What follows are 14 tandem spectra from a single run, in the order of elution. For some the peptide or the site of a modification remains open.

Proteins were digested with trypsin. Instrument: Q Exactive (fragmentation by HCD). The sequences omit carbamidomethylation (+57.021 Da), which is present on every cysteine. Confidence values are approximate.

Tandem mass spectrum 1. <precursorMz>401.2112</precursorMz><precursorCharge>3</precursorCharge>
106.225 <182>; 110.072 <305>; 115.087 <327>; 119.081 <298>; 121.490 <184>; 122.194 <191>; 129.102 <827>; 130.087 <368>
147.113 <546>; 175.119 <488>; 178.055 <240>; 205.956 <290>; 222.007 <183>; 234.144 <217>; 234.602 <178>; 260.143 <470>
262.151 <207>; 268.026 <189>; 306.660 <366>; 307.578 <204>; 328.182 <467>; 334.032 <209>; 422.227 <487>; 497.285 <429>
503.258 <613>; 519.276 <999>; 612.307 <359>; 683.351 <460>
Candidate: RKPDDAPSTSK 95%
Chemical formula: C49H84N16O19; Calculated mass: 1200.6099 Da; Error: +1.6 ppm; Order not fixed by the main ion series: R1-D4, S8-T9
Ions assigned:
ion	m/z
y1-H2O	129.102
y1-NH3	130.087
y1	147.113
y2	234.144
y5^2	260.143
b5^2	306.660
y4	422.227
b4	497.285
y5	519.276
b5	612.307
b6	683.351

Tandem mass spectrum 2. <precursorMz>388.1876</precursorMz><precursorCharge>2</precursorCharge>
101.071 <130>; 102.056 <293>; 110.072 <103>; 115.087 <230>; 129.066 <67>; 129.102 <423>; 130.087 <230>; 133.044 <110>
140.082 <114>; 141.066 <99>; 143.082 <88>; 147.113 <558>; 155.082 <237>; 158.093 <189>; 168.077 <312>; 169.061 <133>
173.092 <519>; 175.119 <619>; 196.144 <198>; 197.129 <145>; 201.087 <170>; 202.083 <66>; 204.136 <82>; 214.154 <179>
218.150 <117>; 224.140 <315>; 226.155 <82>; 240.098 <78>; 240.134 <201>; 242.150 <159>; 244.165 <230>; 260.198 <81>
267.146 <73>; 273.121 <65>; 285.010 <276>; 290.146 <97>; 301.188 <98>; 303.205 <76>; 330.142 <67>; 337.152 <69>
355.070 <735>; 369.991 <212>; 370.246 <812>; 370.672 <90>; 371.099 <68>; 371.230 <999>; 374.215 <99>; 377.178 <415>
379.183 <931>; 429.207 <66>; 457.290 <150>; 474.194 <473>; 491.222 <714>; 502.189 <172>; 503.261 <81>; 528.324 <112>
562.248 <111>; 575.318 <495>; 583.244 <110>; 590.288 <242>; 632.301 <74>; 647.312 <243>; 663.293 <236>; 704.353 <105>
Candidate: QGVNSDR 98%
Chemical formula: C29H50N12O13; Calculated mass: 774.3620 Da; Error: -1.8 ppm; Order not fixed by the main ion series: none
Ions assigned:
ion	m/z
a1	101.071
a2	158.093
b2-H2O	168.077
b2-NH3	169.061
y1	175.119
b3-H2O	267.146
y2-NH3	273.121
y2	290.146
y3	377.178
precursor-H2O^2	379.183
y4-NH3	474.194
y4	491.222
b6-H2O	583.244
y5	590.288
y6	647.312

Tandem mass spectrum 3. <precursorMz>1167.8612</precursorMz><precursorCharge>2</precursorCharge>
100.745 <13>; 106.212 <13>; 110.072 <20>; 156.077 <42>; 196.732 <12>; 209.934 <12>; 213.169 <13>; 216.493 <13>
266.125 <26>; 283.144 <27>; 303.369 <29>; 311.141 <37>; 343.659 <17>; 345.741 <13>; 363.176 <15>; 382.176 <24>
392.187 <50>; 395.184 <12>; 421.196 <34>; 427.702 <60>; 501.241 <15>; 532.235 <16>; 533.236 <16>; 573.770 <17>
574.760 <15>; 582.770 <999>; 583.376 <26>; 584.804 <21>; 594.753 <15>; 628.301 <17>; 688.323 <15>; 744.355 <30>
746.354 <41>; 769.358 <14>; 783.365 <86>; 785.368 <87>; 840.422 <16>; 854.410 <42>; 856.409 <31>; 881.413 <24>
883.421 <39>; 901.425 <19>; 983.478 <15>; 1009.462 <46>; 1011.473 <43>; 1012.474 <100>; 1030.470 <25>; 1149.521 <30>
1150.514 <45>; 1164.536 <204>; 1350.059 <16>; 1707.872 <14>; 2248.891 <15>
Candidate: no peptide assigned

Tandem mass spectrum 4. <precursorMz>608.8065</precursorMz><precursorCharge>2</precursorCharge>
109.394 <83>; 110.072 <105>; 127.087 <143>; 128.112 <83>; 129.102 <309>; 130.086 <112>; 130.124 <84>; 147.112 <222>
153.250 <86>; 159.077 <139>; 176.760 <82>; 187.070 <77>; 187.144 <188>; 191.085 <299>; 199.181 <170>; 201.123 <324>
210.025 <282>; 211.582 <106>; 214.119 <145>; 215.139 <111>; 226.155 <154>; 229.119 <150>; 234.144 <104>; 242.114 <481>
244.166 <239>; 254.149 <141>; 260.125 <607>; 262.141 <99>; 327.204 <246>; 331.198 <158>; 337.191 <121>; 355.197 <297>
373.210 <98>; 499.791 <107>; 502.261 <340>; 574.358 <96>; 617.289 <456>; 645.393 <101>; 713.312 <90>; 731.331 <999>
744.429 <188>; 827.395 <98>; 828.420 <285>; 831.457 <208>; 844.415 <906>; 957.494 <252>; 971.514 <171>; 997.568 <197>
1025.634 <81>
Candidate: not identified

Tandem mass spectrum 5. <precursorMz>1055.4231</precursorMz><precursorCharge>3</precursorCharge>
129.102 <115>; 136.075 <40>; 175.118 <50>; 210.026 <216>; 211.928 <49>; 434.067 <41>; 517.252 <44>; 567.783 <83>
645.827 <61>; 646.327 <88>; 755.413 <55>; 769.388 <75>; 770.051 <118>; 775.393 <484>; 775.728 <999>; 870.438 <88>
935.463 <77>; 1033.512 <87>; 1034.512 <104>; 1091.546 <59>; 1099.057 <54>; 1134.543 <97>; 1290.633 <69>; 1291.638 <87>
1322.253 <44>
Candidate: no peptide assigned

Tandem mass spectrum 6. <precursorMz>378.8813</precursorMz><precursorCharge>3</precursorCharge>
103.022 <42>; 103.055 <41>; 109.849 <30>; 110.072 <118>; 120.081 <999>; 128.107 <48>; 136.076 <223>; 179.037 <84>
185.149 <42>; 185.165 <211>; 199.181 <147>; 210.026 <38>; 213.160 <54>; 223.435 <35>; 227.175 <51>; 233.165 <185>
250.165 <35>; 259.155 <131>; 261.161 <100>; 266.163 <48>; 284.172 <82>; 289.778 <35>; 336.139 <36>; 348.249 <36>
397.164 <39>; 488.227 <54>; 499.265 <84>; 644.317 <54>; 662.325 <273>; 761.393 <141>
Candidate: FLIVYTNHK 90%
Chemical formula: C55H83N13O13; Calculated mass: 1133.6233 Da; Error: -1.1 ppm; Order not fixed by the main ion series: F1-L2, T6-N7, H8-K9
Ions assigned:
ion	m/z
H immonium	110.072
F immonium	120.081
Y immonium	136.076
int IV-CO	185.165
int LI-CO	199.181
int IV	213.160
int LI	227.175
a2	233.165
b2	261.161
y2-H2O	266.163
y2	284.172
y4	499.265
y5-H2O	644.317
y5	662.325
y6	761.393

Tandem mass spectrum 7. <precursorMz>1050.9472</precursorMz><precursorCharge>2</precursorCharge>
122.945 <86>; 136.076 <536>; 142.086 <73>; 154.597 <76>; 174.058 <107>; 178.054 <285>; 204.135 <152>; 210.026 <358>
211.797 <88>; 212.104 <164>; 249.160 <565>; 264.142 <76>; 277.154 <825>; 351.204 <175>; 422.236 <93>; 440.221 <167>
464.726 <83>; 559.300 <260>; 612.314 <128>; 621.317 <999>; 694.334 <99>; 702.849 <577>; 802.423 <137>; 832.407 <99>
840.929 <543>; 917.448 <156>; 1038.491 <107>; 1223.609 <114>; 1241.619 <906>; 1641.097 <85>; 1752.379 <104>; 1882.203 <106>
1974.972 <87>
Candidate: none found

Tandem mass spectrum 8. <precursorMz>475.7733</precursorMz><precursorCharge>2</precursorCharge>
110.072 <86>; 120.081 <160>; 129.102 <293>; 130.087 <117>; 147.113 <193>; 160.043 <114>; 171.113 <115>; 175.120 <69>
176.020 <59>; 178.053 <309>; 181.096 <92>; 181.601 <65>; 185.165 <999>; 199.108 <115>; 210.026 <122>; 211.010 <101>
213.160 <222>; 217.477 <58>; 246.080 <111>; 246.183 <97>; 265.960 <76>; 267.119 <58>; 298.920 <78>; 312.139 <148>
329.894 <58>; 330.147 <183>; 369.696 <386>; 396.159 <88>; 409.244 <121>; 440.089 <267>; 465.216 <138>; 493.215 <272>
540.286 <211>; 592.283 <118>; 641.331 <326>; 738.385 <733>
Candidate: IVPTMYVK 98%
Chemical formula: C45H75N9O11S; Calculated mass: 949.5307 Da; Error: +1.4 ppm; Order not fixed by the main ion series: I1-V2
Ions assigned:
ion	m/z
y1-H2O	129.102
y1-NH3	130.087
y1	147.113
int PT-CO	171.113
int PT-H2O	181.096
a2	185.165
int PT	199.108
b2	213.160
y2	246.183
int PTM-H2O	312.139
int PTM	330.147
y6^2	369.696
int TMY	396.159
y3	409.244
int PTMY	493.215
y4	540.286
int PTMYV	592.283
y5	641.331
y6	738.385

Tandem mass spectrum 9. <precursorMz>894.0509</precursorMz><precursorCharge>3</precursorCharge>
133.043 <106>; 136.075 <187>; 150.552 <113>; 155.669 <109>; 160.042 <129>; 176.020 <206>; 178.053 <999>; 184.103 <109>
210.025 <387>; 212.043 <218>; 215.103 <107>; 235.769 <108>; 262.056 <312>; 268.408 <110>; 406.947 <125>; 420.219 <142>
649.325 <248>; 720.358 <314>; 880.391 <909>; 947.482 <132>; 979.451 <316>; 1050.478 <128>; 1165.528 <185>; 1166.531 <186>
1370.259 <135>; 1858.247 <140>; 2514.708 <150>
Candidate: no reliable match

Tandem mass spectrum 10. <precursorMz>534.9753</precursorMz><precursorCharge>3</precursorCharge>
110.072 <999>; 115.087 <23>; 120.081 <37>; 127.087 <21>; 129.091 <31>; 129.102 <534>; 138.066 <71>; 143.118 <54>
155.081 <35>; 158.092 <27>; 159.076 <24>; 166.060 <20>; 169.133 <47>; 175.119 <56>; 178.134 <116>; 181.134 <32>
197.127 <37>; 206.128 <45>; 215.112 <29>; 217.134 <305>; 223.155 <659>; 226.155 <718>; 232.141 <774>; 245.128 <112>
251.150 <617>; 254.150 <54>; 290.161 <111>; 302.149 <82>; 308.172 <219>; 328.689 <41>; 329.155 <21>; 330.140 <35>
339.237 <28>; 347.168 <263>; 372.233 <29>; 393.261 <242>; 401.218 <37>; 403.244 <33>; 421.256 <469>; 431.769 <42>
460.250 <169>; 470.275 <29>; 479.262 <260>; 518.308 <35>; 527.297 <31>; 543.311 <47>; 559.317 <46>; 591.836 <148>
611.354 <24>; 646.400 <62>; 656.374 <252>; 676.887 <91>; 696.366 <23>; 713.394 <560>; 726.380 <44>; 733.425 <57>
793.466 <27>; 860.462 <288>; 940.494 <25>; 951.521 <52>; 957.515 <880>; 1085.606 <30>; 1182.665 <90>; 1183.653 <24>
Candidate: no confident match

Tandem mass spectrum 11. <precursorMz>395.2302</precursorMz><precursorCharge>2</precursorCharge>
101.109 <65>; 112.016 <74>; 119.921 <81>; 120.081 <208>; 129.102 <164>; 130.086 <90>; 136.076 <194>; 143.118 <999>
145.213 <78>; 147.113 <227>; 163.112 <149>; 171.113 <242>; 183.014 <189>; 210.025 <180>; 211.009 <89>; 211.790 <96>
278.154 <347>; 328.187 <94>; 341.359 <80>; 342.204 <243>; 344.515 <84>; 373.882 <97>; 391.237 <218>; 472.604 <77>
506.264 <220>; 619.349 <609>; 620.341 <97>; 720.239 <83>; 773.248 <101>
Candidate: AVLDIMK 90%
Chemical formula: C35H64N8O10S; Calculated mass: 788.4466 Da; Error: -1.0 ppm; Order not fixed by the main ion series: A1-V2
Ions assigned:
ion	m/z
K immonium	101.109
y1-H2O	129.102
y1-NH3	130.086
a2	143.118
y1	147.113
b2	171.113
y2	278.154
int VLD	328.187
int LDI	342.204
y3	391.237
y4	506.264
y5	619.349

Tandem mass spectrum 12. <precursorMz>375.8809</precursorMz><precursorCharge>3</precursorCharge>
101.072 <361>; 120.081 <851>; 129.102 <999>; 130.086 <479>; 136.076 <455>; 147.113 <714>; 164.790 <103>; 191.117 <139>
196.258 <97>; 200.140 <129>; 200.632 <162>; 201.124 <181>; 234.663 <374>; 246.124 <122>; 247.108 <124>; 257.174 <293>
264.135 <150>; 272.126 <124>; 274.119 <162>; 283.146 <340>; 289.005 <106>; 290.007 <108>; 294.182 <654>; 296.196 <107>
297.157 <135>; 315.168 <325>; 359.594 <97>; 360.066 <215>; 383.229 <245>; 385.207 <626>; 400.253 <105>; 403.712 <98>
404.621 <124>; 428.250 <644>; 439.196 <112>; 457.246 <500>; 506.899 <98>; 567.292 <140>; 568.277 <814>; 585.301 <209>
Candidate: AKDLLQYFK 99%
Chemical formula: C54H84N12O14; Calculated mass: 1124.6230 Da; Error: -1.9 ppm; Order not fixed by the main ion series: A1-K2
Ions assigned:
ion	m/z
Q immonium	101.072
F immonium	120.081
y1-H2O	129.102
y1-NH3	130.086
Y immonium	136.076
y1	147.113
b2	200.140
y2	294.182
b3-H2O	297.157
b3	315.168
a4	400.253
b4	428.250
int QYF	439.196
y3	457.246
y4-H2O	567.292
y4-NH3	568.277
y4	585.301

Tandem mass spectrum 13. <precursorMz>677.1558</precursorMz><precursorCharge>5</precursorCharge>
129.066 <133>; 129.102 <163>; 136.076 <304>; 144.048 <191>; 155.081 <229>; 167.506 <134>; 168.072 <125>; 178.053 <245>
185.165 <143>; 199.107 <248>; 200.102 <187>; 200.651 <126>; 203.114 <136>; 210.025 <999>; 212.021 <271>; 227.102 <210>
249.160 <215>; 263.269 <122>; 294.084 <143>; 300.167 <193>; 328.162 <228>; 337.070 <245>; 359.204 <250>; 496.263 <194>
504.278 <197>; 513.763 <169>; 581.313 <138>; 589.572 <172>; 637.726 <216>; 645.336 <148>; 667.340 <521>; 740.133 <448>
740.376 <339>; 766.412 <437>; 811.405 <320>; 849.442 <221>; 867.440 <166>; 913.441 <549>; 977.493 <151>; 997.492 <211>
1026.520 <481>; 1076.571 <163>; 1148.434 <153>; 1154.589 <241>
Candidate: no reliable match

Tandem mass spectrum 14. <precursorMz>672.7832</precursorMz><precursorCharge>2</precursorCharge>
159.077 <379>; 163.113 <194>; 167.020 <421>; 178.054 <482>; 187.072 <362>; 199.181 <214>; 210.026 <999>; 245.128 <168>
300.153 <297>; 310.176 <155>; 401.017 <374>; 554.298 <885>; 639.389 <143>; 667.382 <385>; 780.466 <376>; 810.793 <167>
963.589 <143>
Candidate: no reliable match